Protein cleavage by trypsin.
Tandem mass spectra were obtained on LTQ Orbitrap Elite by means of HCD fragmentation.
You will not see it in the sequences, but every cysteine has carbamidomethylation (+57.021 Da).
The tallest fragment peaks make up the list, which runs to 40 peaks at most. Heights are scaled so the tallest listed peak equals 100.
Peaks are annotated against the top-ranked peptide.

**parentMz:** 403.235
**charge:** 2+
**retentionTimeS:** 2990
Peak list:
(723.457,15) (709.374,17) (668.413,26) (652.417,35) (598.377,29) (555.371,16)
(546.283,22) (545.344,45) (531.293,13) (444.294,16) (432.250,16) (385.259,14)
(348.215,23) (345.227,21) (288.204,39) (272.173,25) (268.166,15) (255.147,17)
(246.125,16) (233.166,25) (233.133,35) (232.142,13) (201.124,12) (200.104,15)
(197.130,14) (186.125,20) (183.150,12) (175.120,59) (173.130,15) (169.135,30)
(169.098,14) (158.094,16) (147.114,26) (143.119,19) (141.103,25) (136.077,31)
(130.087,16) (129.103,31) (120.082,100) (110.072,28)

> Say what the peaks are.
175.120 is y1 | 232.142 is y2 | 345.227 is y3 | 444.294 is y4 | 545.344 is y5 | 158.094 is y1-17 | 197.130 is b2-64 | 233.133 is a2

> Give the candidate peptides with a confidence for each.
M(+15.99)LTVLGR (99%)